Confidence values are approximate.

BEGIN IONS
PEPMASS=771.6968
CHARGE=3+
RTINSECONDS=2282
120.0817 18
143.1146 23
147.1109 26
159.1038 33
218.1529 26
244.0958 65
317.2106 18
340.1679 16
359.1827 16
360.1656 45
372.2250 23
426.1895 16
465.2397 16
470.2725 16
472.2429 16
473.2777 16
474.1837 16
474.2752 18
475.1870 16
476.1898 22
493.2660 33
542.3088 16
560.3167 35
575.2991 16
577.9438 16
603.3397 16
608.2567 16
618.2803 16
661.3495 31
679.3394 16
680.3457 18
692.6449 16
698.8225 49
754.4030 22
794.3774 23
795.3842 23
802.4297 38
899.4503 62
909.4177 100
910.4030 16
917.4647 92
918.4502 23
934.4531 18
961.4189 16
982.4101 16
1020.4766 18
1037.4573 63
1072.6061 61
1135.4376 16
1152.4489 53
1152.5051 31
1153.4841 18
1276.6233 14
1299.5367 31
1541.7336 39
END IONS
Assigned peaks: y1 at 147.1109, y2 at 218.1529, y5 at 493.2660, y6 at 679.3394, y7 at 794.3774, y8 at 909.4177, y9 at 1037.4573, y10 at 1152.5051, y11 at 1299.5367, y12 2+ at 698.8225, b4 at 473.2777, b5 at 560.3167, b7 at 802.4297, b8 at 917.4647, b11 at 1276.6233, y9-NH3 at 1020.4766, y10-NH3 at 1135.4376, y17-H2O 2+ at 961.4189, b5-H2O at 542.3088, b8-H2O at 899.4503, int(DQ) at 244.0958, int(DPFD) at 475.1870, imm F at 120.0817, y7 13C at 795.3842
Candidate peptides:
* YPIVSIEDPFDQDDWGAFAK, high
Modifications: none
Molecular formula: C108H149N23O34
Share of listed intensity explained: 55%
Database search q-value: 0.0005
Taxon: Opisthorchis viverrini
Order not fixed by the main ion series: Y1-V4, I6-E7, G16-F18

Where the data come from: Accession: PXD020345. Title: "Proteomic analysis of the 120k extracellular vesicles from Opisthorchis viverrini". The analysed material came from Opisthorchis viverrini. The sample: material: 120k extracellular vesicles from adult worm excretory/secretory products; medium: RPMI 1640 with 1% glucose; extract: intravesicular cargo proteins (sonication release); fraction: gel slice 3. Protease used: trypsin. Mass spectrometer: TripleTOF 6600.